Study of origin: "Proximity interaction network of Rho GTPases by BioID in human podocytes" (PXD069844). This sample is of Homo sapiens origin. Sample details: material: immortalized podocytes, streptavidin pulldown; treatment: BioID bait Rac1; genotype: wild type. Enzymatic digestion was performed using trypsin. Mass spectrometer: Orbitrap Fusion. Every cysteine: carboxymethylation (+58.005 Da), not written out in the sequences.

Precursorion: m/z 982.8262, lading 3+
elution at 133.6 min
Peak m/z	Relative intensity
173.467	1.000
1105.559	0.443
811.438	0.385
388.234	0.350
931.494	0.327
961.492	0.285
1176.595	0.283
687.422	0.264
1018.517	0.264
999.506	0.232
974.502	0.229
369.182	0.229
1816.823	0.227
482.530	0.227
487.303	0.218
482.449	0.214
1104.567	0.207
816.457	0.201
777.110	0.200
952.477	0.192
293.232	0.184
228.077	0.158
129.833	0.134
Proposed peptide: IDGPVISESTPIAETIM(ox)ASSN(deam)ESLVVNR
ID confidence: high, 90%
Modified residues: oxidation on M17 and deamidation on N21; Molecular formula: C124H208N32O48S; Error: +1.0 ppm; Share of listed intensity explained: 47%; Backbone bonds with an ion: 9 of 27; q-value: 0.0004; Protein's organism: Homo sapiens; Order not shown by the fragments: I1-T10, P11-M17, S23-L24, V26-R28
Fragment annotation: y3 at 388.23; y4 at 487.30; y6 at 687.42; y7 at 816.46; y8 at 931.49; y9 at 1018.52; y10 at 1105.56; y11 at 1176.60; y18++ at 974.50; b10 at 999.51; int DGPV at 369.18